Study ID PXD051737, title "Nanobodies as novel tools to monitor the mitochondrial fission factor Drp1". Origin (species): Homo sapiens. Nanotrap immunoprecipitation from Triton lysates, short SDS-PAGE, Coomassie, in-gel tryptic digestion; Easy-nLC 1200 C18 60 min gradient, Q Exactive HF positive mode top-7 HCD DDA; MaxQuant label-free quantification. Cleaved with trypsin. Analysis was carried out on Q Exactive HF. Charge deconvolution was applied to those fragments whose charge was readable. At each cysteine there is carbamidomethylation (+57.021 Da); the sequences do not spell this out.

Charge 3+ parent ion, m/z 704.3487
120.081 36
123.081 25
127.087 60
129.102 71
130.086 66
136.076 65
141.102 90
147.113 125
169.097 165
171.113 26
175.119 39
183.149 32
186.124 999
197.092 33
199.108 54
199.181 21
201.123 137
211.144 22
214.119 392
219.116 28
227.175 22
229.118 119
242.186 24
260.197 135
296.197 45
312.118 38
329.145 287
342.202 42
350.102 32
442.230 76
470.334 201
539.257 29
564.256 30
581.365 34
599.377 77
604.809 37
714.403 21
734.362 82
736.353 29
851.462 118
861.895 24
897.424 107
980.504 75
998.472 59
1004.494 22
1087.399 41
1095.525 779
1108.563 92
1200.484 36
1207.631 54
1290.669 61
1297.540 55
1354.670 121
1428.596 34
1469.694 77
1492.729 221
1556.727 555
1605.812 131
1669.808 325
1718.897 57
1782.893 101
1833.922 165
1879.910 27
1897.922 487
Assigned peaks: 147.113 y1 +K, 260.197 y2 +L, 470.334 y4 +PI, 599.377 y5 +E, 714.403 y6 +D, 851.462 y7 +H, 980.504 y8 +E, 1108.563 y9 +Q, 1207.631 y10 +V, 1354.670 y11 +M[Oxidation], 1469.694 y12 +D, 1556.727 y13 +S, 1669.808 y14 +L, 1782.893 y15 +L, 1897.922 y16 +D, 214.119 b2 +NV, 329.145 b3 +D, 442.230 b4 +L, 129.102 y1-H2O, 130.086 y1-NH3, 242.186 y2-H2O, 581.365 y5-H2O, 1290.669 y11-CH4SO, 1492.729 y13-CH4SO, 1605.812 y14-CH4SO, 1718.897 y15-CH4SO, 1833.922 y16-CH4SO, 1879.910 y16-H2O, 197.092 b2-NH3, 312.118 b3-NH3, 186.124 a2, 183.149 int(PI-CO), 199.181 int(LL-CO), 201.123 int(LS), 211.144 int(PI), 227.175 int(LL), 229.118 int(DL), 342.202 int(DLL), 350.102 int(SDM[Oxidation])
Possible sequences:
1. NVDLLSDM[Oxidation]VQEHDEPILK [99%]
Mods: oxidation on M8
Calculated monoisotopic mass: 2110.0252 Da
Precursor mass error: -0.5 ppm
Backbone bonds with an ion: 15 of 17
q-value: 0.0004
Species: Homo sapiens
Neutral mass: 2110.024 Da
Order taken from the database: N1-V2, P15-I16